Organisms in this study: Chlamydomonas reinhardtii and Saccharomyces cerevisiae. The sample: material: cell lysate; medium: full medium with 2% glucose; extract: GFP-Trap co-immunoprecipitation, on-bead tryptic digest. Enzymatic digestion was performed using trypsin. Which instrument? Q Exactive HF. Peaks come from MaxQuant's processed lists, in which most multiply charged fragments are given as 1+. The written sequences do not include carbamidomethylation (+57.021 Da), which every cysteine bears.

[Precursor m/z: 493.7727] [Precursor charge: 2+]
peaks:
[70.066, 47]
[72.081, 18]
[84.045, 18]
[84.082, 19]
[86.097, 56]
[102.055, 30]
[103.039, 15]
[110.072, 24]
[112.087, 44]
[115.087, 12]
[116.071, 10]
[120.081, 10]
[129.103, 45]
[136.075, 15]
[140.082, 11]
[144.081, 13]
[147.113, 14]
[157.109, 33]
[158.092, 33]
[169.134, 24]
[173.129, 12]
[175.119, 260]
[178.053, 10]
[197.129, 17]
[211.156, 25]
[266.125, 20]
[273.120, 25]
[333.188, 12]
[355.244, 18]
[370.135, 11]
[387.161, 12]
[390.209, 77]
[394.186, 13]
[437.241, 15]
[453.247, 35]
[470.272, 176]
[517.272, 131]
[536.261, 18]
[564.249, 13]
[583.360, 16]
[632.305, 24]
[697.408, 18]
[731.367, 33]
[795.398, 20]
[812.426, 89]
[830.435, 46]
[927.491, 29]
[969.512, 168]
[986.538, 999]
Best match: RVVDINDR - confident, 99%
Bonds covered: 6 of 7
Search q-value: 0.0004
Observed mass: 985.531 Da
Residues whose order the peaks leave open: N6-D7
Explained peaks:
mz,ion
175.119,y1 +R
517.272,y4 +IND
632.305,y5 +D
731.367,y6 +V
830.435,y7 +V
355.244,b3 +RVV
470.272,b4 +D
583.360,b5 +I
812.426,b7 +ND
157.109,y1-H2O
158.092,y1-NH3
273.120,y2-NH3
387.161,y3-NH3
453.247,b4-NH3
795.398,b7-NH3
986.538,precursor
72.081,imm. V
86.097,imm. L/I
112.087,imm. R-NH3